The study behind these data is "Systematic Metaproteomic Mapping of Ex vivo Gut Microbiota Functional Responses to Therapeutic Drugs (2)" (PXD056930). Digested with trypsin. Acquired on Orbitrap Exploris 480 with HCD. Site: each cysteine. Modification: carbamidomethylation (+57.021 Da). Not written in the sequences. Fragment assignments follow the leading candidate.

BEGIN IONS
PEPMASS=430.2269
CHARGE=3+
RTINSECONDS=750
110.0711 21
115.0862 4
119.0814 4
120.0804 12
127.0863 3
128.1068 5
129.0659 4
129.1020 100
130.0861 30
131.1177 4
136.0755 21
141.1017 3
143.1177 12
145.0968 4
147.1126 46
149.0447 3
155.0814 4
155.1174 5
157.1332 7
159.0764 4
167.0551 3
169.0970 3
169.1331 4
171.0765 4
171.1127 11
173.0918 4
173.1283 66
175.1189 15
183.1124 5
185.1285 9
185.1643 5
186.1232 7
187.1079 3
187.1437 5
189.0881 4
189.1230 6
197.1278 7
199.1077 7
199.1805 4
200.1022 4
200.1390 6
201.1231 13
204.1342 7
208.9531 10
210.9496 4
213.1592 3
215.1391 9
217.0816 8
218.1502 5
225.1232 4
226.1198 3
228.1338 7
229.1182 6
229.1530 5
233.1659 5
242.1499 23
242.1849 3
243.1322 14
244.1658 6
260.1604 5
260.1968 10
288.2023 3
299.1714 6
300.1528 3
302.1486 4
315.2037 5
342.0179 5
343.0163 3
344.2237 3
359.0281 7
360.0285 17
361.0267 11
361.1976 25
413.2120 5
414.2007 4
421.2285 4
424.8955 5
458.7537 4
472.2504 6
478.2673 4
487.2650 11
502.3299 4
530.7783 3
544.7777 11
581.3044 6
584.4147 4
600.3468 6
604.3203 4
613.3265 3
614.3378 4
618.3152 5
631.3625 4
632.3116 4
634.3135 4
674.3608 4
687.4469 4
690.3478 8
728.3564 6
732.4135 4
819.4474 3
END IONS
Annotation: 173.1283 a2, 361.1976 y2, 175.1189 y1, 201.1231 b2, 487.2650 y8^2, 544.7777 y9^2, 183.1124 b2-H2O, 604.3203 y4, 732.4135 y5, 458.7537 y7^2, 819.4474 y6
Candidates:
* TVDGPSKKDWR [99%]
Modified residues: none
Formula: C56H89N17O18
Calculated mass: 1287.6571 Da
Precursor mass error: +1.3 ppm
Share of listed intensity explained: 19%
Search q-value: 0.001
Stretches of unproven order: T1-V2, K8-D9